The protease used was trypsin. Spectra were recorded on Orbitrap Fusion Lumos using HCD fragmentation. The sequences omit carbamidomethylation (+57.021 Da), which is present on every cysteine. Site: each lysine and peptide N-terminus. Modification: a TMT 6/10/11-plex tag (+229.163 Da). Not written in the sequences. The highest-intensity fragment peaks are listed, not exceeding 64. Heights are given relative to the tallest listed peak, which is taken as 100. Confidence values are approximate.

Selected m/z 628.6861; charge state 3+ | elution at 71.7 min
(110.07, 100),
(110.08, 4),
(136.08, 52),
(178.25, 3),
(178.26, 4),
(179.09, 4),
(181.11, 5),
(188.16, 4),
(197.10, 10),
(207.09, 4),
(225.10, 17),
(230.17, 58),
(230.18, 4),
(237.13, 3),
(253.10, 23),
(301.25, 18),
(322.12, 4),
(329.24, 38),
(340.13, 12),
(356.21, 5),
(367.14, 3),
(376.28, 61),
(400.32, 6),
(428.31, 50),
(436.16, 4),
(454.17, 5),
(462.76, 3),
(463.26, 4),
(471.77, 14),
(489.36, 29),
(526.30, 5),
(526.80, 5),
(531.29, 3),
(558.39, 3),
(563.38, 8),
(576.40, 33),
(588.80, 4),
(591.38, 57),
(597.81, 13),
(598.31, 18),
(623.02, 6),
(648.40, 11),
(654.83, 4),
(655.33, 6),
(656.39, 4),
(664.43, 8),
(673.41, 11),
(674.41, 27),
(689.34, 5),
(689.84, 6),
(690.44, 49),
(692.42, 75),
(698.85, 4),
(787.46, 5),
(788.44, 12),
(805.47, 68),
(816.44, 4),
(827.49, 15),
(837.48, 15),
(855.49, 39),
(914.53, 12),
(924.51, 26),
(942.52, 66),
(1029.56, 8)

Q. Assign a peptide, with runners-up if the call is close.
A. {"VVYTYSHDNSIK": "99%"}

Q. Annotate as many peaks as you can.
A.
m/z 110.07: immonium H
m/z 136.08: immonium Y
m/z 197.10: int. SH-CO
m/z 207.09: int. SH-H2O
m/z 225.10: int. SH
m/z 230.17: whole tag
m/z 253.10: int. HD
m/z 301.25: a1
m/z 322.12: int. SHD-H2O
m/z 329.24: b1
m/z 340.13: int. SHD
m/z 367.14: int. HDN
m/z 376.28: y1
m/z 400.32: a2
m/z 428.31: b2
m/z 454.17: int. SHDN
m/z 462.76: y6-H2O++
m/z 463.26: y6-NH3++
m/z 471.77: y6++
m/z 489.36: y2
m/z 531.29: b7-H2O++
m/z 558.39: y3-H2O
m/z 563.38: a3
m/z 576.40: y3
m/z 588.80: b8-H2O++
m/z 591.38: b3
m/z 597.81: b8++
m/z 598.31: b8++ isotope
m/z 623.02: parent-NH3+++
m/z 654.83: b9++
m/z 655.33: b9++ isotope
m/z 664.43: a4
m/z 673.41: y4-NH3
m/z 674.41: b4-H2O
m/z 689.34: b10-H2O++
m/z 689.84: b10-H2O++ isotope
m/z 690.44: y4
m/z 692.42: b4
m/z 787.46: y5-H2O
m/z 788.44: y5-NH3
m/z 805.47: y5
m/z 827.49: a5
m/z 837.48: b5-H2O
m/z 855.49: b5
m/z 914.53: a6
m/z 924.51: b6-H2O
m/z 942.52: b6
m/z 1029.56: y7

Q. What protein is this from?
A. Phosphonate ABC transporter, periplasmic phosphonate-binding protein (Dhaf_1192, B8G135), residues 193 to 204.

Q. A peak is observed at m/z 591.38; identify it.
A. The ion at m/z 591.38 is b3, corresponding to the first 3 residues (VVY), charge 1+.

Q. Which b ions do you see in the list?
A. b1, b2, b3, b4, b5, b6, b8 and b9.